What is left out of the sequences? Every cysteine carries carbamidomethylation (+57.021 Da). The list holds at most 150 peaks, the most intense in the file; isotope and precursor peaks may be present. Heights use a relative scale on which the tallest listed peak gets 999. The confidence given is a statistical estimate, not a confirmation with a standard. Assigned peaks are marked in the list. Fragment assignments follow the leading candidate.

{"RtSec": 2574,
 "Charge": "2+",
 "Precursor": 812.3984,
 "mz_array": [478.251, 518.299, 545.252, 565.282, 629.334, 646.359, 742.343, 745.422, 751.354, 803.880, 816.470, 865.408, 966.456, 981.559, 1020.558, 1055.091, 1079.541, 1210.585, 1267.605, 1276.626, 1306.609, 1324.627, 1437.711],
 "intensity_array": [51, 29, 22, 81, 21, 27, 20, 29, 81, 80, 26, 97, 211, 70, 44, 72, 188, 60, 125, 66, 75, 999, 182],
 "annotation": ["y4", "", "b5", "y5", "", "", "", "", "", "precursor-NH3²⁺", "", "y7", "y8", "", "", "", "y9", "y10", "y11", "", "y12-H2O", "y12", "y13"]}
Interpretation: WLGGMLTNWSTTEK
Conf.: almost certain
Monoisotopic mass: 1622.7763 Da
Error: +3.7 ppm
Backbone bonds with an ion: 9 of 13
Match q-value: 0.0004
Observed mass: 1622.782 Da
Residues the ladder does not order: N8-W9, T11-K14
Further peaks fit a co-eluting peptide: TAQLQLAEIKHARLAM(ox)VAFLGFAVQAAATGK (4+), giving y6 at 518.299 | y7 at 646.359 | y8 at 745.422 | y11 at 1020.558

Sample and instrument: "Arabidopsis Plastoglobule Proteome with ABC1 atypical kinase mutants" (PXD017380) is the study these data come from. The sample was taken from Arabidopsis thaliana. Recorded for this sample: strain: Col-0; time: 2.5 weeks growth; medium: soil, 16 hour photoperiod. Protein digestion was performed with trypsin. Instrument: Q Exactive.